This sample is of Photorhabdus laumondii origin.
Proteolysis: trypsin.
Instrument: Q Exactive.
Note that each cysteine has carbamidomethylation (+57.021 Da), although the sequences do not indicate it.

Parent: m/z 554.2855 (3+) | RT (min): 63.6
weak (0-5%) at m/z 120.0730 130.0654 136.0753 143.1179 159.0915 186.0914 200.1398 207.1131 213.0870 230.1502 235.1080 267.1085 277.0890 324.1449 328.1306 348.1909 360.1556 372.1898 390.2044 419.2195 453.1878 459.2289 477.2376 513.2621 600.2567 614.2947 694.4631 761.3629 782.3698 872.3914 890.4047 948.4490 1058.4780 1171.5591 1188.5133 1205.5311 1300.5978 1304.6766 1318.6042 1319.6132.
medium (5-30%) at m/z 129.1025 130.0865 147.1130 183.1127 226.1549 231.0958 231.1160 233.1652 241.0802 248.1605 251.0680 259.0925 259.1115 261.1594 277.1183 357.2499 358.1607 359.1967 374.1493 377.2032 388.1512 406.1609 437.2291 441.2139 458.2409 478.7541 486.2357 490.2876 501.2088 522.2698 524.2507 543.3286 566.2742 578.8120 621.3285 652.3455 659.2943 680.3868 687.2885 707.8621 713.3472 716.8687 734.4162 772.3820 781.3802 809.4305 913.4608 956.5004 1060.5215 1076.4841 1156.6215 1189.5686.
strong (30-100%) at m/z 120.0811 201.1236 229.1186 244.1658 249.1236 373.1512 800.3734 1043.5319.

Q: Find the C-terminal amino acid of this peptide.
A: Lysine, K.

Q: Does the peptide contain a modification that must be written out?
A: The answer is no.

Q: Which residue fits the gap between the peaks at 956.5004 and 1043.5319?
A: Taking the difference yields 87.0315, in agreement with serine (S), residue mass 87.0320.

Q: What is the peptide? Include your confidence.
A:
- VEEFISFEHWLPK, 99%

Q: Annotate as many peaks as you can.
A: imm. F at 120.0811, y1-H2O at 129.1025, y1-NH3 at 130.0865, y1 at 147.1130, imm. W at 159.0915, a2 at 201.1236, int(SF-CO) at 207.1131, y2-H2O at 226.1549, b2 at 229.1186, int(EE-CO) at 231.0958, int(FI-CO) at 233.1652, int(SF) at 235.1080, int(EE-H2O) at 241.0802, y2 at 244.1658, int(EF-CO) at 249.1236, int(EE) at 259.0925, int(EF-H2O) at 259.1115, int(FI) at 261.1594, int(EH) at 267.1085, int(EF) at 277.1183, int(HW) at 324.1449, int(FIS) at 348.1909, y3 at 357.2499, b3 at 358.1607, int(EFI-H2O) at 372.1898, int(EEF-H2O) at 388.1512, int(EFI) at 390.2044, int(EEF) at 406.1609, int(HWL) at 437.2291, int(EHW) at 453.1878, int(EFIS) at 477.2376, y7++ at 478.7541, int(SFEH) at 501.2088, y8-H2O++ at 513.2621, y8++ at 522.2698, y4 at 543.3286, int(EHWL) at 566.2742, y9++ at 578.8120, int(FEHW) at 600.2567, y10++ at 652.3455, y5 at 680.3868, y11-H2O++ at 707.8621, y11++ at 716.8687, y12-H2O++ at 772.3820, y6 at 809.4305, y7 at 956.5004, y8 at 1043.5319, y9 at 1156.6215

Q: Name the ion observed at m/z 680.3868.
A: The peak at m/z 680.3868 is the ion y5, which here means the last 5 residues (HWLPK), charge 1+.